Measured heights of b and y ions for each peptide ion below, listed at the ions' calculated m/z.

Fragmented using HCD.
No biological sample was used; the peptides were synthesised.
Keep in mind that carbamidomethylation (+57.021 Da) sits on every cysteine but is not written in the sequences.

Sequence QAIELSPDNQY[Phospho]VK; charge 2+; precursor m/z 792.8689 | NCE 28
[147.11]=5 [y1]
[200.10]=23 [b2]
[246.18]=3 [y2]
[313.19]=26 [b3]
[442.23]=19 [b4]
[472.20]=13 [y7++]
[489.21]=12 [y3]
[515.72]=6 [y8++]
[555.31]=5 [b5]
[642.35]=5 [b6]
[731.31]=16 [y5]
[846.34]=10 [y6]
[943.39]=100 [y7]
[1030.42]=74 [y8]
[1143.51]=38 [y9]
[1272.55]=23 [y10]
[1385.63]=14 [y11]

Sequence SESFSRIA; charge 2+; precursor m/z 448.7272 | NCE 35
[203.14]=3 [y2]
[217.08]=30 [b2]
[304.11]=3 [b3]
[359.24]=4 [y3]
[446.27]=31 [y4]
[593.34]=25 [y5]
[680.37]=100 [y6]
[694.32]=1 [b6]
[809.42]=3 [y7]

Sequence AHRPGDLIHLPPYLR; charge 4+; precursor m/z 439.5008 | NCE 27
[175.12]=3 [y1]
[209.10]=2 [b2]
[274.66]=10 [y4++]
[288.20]=2 [y2]
[317.66]=2 [b6++]
[323.19]=100 [y5++]
[333.18]=18 [b9+++]
[365.20]=2 [b3]
[370.88]=3 [b10+++]
[374.20]=9 [b7++]
[430.74]=17 [b8++]
[451.27]=4 [y3]
[499.27]=95 [b9++]
[516.30]=2 [y13+++]
[548.32]=61 [y4]
[555.81]=16 [b10++]
[561.99]=2 [y14+++]
[634.31]=6 [b6]
[645.37]=80 [y5]
[647.37]=4 [y11++]
[747.39]=12 [b7]
[758.46]=3 [y6]
[860.47]=58 [b8]
[997.53]=2 [b9]

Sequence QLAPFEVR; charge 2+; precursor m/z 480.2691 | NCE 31
[175.12]=11 [y1]
[242.15]=12 [b2]
[274.19]=27 [y2]
[313.19]=10 [b3]
[324.18]=56 [y5++]
[359.70]=3 [y6++]
[403.23]=13 [y3]
[550.30]=28 [y4]
[647.35]=100 [y5]
[718.39]=78 [y6]
[831.47]=8 [y7]

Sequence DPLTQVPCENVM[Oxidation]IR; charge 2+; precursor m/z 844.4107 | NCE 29
[175.12]=12 [y1]
[213.09]=11 [b2]
[326.17]=18 [b3]
[427.22]=15 [b4]
[517.74]=9 [y8++]
[555.28]=20 [b5]
[567.28]=5 [y9++]
[654.35]=30 [b6]
[777.39]=5 [y6]
[1034.48]=100 [y8]
[1133.54]=18 [y9]
[1261.60]=7 [y10]
[1362.65]=8 [y11]

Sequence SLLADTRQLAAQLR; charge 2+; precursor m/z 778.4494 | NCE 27
[175.12]=10 [y1]
[201.12]=4 [b2]
[288.20]=2 [y2]
[314.21]=4 [b3]
[416.26]=2 [y3]
[478.29]=1 [y8++]
[487.30]=2 [y4]
[528.82]=100 [y9++]
[535.30]=1 [b10++]
[558.34]=3 [y5]
[570.82]=1 [b11++]
[586.33]=4 [y10++]
[634.85]=2 [b12++]
[671.42]=2 [y6]
[678.39]=2 [y12++]
[757.42]=7 [b7]
[799.48]=5 [y7]
[885.48]=1 [b8]
[998.56]=2 [b9]
[1069.60]=3 [b10]
[1140.64]=4 [b11]
[1268.70]=3 [b12]
[1381.78]=6 [b13]

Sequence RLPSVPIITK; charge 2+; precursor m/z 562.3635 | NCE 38
[147.11]=25 [y1]
[248.16]=43 [y2]
[270.19]=3 [b2]
[277.18]=1 [b5++]
[325.70]=20 [b6++]
[361.24]=10 [y3]
[454.28]=8 [b4]
[553.35]=100 [b5]
[571.38]=6 [y5]
[650.40]=3 [b6]
[763.48]=76 [b7]
[854.53]=2 [y8]
[876.57]=18 [b8]
[977.61]=5 [b9]

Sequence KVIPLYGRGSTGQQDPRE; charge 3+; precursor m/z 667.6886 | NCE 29
[148.06]=2 [y1]
[228.17]=5 [b2]
[341.25]=19 [b3]
[401.21]=100 [y3]
[644.30]=2 [y5]
[725.84]=3 [y13++]
[782.38]=3 [y14++]
[800.93]=22 [b15++]
[830.91]=72 [y15++]
[887.45]=21 [y16++]
[936.98]=10 [y17++]

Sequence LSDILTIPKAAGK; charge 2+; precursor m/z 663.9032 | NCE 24
[147.11]=14 [y1]
[201.12]=9 [b2]
[316.15]=45 [b3]
[429.23]=50 [b4]
[506.33]=18 [y10++]
[542.32]=18 [b5]
[563.85]=27 [y11++]
[571.36]=77 [y6]
[607.36]=18 [y12++]
[643.37]=9 [b6]
[684.44]=27 [y7]
[785.49]=100 [y8]
[898.57]=77 [y9]

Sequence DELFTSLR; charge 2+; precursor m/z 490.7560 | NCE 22
[175.12]=2 [y1]
[245.08]=95 [b2]
[288.20]=3 [y2]
[358.16]=44 [b3]
[368.72]=14 [y6++]
[375.24]=13 [y3]
[476.28]=58 [y4]
[505.23]=9 [b4]
[606.28]=2 [b5]
[623.35]=100 [y5]
[736.44]=58 [y6]